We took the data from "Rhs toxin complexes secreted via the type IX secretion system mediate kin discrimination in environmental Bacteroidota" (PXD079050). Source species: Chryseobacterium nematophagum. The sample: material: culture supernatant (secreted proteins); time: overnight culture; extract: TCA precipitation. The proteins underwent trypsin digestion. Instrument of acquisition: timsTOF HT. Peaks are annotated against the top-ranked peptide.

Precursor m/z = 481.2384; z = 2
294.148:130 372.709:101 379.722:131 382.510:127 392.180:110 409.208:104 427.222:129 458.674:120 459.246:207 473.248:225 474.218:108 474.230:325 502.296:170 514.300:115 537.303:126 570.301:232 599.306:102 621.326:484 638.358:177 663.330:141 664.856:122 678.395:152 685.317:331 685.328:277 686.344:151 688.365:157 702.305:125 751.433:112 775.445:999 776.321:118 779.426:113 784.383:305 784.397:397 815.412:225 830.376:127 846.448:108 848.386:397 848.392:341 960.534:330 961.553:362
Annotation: 294.148 y2 +M[+15.9949]K | 570.301 y4 +YI | 685.328 y5 +D | 848.386 y6 +Y | 392.180 b3 +IYD | 621.326 y5-CH4SO | 784.383 y6-CH4SO | 830.376 y6-H2O
First choice: IYDYIM[+15.9949]K
Confidence: fairly high
Also possible: none
Calculated mass: 960.4627 Da | Cleavages seen: 4 of 6 | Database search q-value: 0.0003 | Precursor neutral mass: 960.462 Da